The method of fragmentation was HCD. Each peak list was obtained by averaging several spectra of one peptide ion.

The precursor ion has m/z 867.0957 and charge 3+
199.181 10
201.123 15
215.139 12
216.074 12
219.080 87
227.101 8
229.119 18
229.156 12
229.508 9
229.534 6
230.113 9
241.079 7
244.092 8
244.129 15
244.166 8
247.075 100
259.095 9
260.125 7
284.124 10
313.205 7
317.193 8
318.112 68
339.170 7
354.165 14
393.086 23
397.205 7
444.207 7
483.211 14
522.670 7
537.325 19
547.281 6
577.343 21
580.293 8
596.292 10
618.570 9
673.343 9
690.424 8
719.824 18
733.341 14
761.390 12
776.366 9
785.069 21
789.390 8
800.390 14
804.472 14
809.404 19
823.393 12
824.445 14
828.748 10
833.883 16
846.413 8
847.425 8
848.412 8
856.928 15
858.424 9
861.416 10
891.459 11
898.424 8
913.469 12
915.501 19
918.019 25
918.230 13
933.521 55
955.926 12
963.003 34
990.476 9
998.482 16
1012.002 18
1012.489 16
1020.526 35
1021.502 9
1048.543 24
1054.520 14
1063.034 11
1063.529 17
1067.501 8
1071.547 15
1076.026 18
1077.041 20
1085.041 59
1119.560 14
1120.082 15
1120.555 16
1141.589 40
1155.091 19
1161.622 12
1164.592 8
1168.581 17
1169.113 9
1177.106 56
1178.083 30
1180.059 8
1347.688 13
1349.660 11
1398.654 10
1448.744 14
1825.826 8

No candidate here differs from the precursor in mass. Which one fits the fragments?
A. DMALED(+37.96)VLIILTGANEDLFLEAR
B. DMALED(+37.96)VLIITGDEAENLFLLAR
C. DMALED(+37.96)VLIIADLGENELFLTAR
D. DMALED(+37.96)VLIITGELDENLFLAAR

D, DMALED(+37.96)VLIITGELDENLFLAAR. Number of matched b and y ions: 7 for A, 8 for B, 7 for C and 15 for D.

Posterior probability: 99%
Explained peaks:
b2+: 247.075
a2+: 219.080
b3+: 318.112
y19++: 1085.041
y21++: 1177.106
y8+: 933.521
y20++: 1141.589
y18++: 1020.526
y9+: 1048.543
y5+: 577.343
y21+++: 785.069
y8-H2O+: 915.501
y18-NH3++: 1012.002
internal LD: 229.119
y18-NH3++ M+1: 1012.489
internal LD-CO: 201.123
y13+: 1448.744
y7+: 804.472
y12+: 1347.688
internal IT: 215.139
y20+++: 761.390
y10+: 1161.622
precursor-NH3+++: 861.416
y22+++: 828.748
internal EN: 244.092
y6+: 690.424
y3+: 317.193